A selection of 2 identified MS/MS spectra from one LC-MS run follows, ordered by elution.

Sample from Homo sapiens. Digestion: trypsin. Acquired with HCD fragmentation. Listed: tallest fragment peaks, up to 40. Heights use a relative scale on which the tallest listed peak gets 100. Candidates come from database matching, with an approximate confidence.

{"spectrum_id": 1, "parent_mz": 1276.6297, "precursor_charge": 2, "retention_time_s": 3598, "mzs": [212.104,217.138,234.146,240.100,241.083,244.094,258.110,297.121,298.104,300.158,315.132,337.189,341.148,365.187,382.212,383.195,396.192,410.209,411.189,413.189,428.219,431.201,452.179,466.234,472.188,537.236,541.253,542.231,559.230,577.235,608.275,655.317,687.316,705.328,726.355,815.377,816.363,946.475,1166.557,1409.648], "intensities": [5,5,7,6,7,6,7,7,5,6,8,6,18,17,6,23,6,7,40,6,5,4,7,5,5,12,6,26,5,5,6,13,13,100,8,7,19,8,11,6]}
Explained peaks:
- y2, 234.146
- b2-H2O, 240.100
- b2-NH3, 241.083
- int. NE, 244.094
- b2, 258.110
- b3-H2O, 297.121
- b3-NH3, 298.104
- int. EGL, 300.158
- b3, 315.132
- int. PAGD, 341.148
- y3, 365.187
- b4-H2O, 410.209
- b4-NH3, 411.189
- b4, 428.219
- int. EGLM, 431.201
- int. PAGDM, 472.188
- y5, 537.236
- b5-H2O, 541.253
- b5-NH3, 542.231
- y6, 608.275
- b6-NH3, 655.317
- y7-H2O, 687.316
- y7, 705.328
- b7-NH3, 726.355
- y8-H2O, 815.377
- y8-NH3, 816.363
- y9, 946.475
- y11, 1166.557
- y13, 1409.648
Sequences that fit:
* QEGLMIASSLLNEGYLQPAGDMSK [0.90]
PTMs: none
Chemical formula: C109H178N28O38S2
Protein's organism: Homo sapiens
Observed mass: 2551.245 Da

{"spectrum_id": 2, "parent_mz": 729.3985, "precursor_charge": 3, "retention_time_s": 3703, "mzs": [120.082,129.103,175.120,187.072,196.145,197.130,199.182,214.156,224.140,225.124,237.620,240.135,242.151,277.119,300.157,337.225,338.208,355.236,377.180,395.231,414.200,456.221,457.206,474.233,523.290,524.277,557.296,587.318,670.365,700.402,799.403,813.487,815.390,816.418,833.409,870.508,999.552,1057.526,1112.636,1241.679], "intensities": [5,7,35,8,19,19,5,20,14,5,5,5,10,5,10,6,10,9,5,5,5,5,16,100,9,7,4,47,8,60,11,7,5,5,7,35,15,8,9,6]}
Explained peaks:
- F immonium, 120.082
- y1, 175.120
- int. GE, 187.072
- a2, 214.156
- b2-H2O, 224.140
- b2-NH3, 225.124
- y4^2, 237.620
- b2, 242.151
- int. EF, 277.119
- int. LGE, 300.157
- b3-H2O, 337.225
- b3-NH3, 338.208
- b3, 355.236
- y3, 377.180
- b4-NH3, 395.231
- y4-H2O, 456.221
- y4-NH3, 457.206
- y4, 474.233
- b5-H2O, 523.290
- b5-NH3, 524.277
- y5, 587.318
- b6-H2O, 670.365
- y6, 700.402
- b7-H2O, 799.403
- y7, 813.487
- y8, 870.508
- y9, 999.552
- b9-NH3, 1057.526
- y10, 1112.636
- y11, 1241.679
Sequences that fit:
* QLLGEFEKELEGILLPSDR [0.99]
PTMs: none
Chemical formula: C98H160N24O32
Protein's organism: Homo sapiens
Observed mass: 2185.174 Da